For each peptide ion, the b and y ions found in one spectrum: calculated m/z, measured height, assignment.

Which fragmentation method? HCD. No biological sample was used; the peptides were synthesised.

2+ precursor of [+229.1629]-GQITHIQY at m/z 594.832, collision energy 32
182.081	35	y1
310.140	9	y2
383.724	100	b5^2+
415.250	9	b2
440.266	22	b6^2+
504.295	49	b7^2+
528.334	23	b3
629.382	89	b4
766.441	78	b5
879.525	18	b6

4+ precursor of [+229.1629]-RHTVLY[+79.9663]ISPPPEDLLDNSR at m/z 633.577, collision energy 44
175.119	13	y1
262.151	4	y2
312.693	4	b3^2+
360.525	4	b6^3+
362.227	24	b4^2+
376.194	38	y3
386.271	6	b1
418.769	79	b5^2+
427.230	9	b8^3+
459.581	2	b9^3+
491.221	22	y4
529.759	3	y9^2+
540.284	100	b6^2+
578.286	4	y10^2+
596.826	15	b7^2+
604.305	21	y5
624.378	2	b3
640.342	18	b8^2+
688.868	1	b9^2+
717.389	13	y6
723.446	3	b4
832.416	9	y7
836.530	2	b5
961.458	4	y8
1058.511	11	y9
1079.560	2	b6
1155.564	2	y10

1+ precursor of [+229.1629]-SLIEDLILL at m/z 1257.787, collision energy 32
317.202	10	b1
430.286	23	b2
543.370	21	b3
672.413	16	b4
787.440	100	b5
900.524	80	b6
1013.608	51	b7
1126.692	19	b8

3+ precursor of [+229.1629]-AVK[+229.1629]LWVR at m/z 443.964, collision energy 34
175.119	81	y1
274.187	3	y2
301.207	6	b1
379.270	24	b3^2+
400.276	5	b2
435.812	90	b4^2+
460.267	4	y3
465.808	5	y5^2+
515.342	27	y6^2+
528.852	100	b5^2+
573.351	4	y4
578.386	56	b6^2+

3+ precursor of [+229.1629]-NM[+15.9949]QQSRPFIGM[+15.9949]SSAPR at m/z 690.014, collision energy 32
175.119	50	y1
272.172	50	y2
344.213	50	b1
430.241	50	y4
495.753	100	b6^2+
517.273	50	y5
721.330	50	y7
834.398	25	b5
898.935	25	b14^2+
1078.535	75	y10

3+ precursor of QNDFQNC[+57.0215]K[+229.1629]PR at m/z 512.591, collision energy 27
175.119	28	y1
243.109	7	b2
272.172	50	y2
315.218	9	y3^2+
395.234	27	y4^2+
452.255	89	y5^2+
516.285	100	y6^2+
589.819	55	y7^2+
647.332	64	y8^2+
681.327	29	b9^2+
704.354	29	y9^2+

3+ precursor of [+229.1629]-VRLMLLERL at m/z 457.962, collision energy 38
132.102	8	y1
243.174	44	b2^2+
265.668	2	y4^2+
288.203	21	y2
299.716	4	b3^2+
329.239	19	b1
365.236	14	b4^2+
417.246	66	y3
421.778	40	b5^2+
478.320	44	b6^2+
485.340	1	b2
522.323	3	y8^2+
530.330	100	y4
542.841	71	b7^2+
643.414	52	y5
729.464	2	b4
774.454	26	y6
842.548	6	b5
887.538	10	y7
955.632	3	b6
1084.675	2	b7

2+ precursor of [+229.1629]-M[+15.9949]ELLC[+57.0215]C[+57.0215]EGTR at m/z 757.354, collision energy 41
175.119	100	y1
276.167	9	y2
333.188	90	y3
377.206	7	b1
462.231	16	y4
506.248	19	b2
619.332	17	b3
622.261	27	y5
732.416	13	b4
782.292	33	y6
895.376	31	y7
1008.460	42	y8
1137.503	47	y9

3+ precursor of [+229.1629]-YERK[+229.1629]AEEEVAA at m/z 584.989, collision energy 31
161.092	30	y2
616.346	6	y9^2+
618.361	3	b6^2+
680.867	4	y10^2+
682.882	8	b7^2+
747.404	100	b8^2+
796.938	70	b9^2+
832.456	23	b10^2+

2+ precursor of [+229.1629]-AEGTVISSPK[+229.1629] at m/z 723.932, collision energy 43
301.207	39	b1
376.276	28	y1
430.250	38	b2
473.328	100	y2
487.271	24	b3
588.319	71	b4
647.393	30	y4
687.387	54	b5
760.477	14	y5
800.472	23	b6
859.545	6	y6
887.504	13	b7
960.593	1	y7
974.536	4	b8
1017.614	3	y8
1146.657	2	y9